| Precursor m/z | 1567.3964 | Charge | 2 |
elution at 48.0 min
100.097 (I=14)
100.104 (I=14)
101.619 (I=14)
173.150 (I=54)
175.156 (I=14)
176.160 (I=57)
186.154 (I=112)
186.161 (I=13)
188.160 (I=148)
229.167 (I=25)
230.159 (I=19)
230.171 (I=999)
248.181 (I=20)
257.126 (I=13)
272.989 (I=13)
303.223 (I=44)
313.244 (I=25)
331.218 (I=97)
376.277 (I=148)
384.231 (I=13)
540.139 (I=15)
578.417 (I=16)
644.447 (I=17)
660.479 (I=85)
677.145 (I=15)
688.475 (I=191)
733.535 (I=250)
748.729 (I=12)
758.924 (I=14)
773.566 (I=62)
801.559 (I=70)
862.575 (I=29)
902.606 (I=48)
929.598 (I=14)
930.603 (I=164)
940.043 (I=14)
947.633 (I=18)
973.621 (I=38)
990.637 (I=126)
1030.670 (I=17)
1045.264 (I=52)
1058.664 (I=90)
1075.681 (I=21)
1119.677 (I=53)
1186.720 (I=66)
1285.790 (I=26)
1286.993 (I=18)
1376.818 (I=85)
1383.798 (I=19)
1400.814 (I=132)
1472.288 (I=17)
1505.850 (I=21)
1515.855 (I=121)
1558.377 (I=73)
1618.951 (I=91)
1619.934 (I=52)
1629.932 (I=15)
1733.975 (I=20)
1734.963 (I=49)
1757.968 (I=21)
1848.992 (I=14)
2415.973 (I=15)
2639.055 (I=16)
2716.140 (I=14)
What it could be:
1. [TMT6plex]-TK[TMT6plex]LEQQVDDLEGSLEQEK[TMT6plex]K[TMT6plex], 99%
Modifications: a TMT 6/10/11-plex tag on the N-terminus, a TMT 6/10/11-plex tag on K2, a TMT 6/10/11-plex tag on K18 and a TMT 6/10/11-plex tag on K19
Precursor error: +3.0 ppm
Backbone bonds with an ion: 16 of 18
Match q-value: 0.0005
Observed mass: 3132.778 Da
Fragment ions: 230.171 [whole tag], 257.126 [internal QQ], 303.223 [a1], 331.218 [b1], 376.277 [y1], 660.479 [a2], 688.475 [b2], 733.535 [y2], 773.566 [a3], 801.559 [b3], 862.575 [y3], 902.606 [a4], 930.603 [b4], 990.637 [y4], 1030.670 [a5], 1058.664 [b5], 1119.677 [y5], 1186.720 [b6], 1285.790 [b7], 1376.818 [y8], 1383.798 [b8-NH3], 1400.814 [b8], 1505.850 [y9], 1515.855 [b9], 1558.377 [precursor-H2O++], 1618.951 [y10], 1733.975 [y11], 1757.968 [b11], 1848.992 [y12]

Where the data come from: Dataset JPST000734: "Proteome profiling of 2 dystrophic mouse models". The biological material was derived from Mus musculus. Sample details: strain: C57BL/6 background; material: tibialis anterior muscle; health: mixed: healthy and Duchenne muscular dystrophy models; multiplexed genotypes: wild type, mdx, mdx52 (3 mice each); fraction: IEF fraction 47. Proteins were cut into peptides with trypsin. Instrument = Q Exactive; fragmentation = HCD.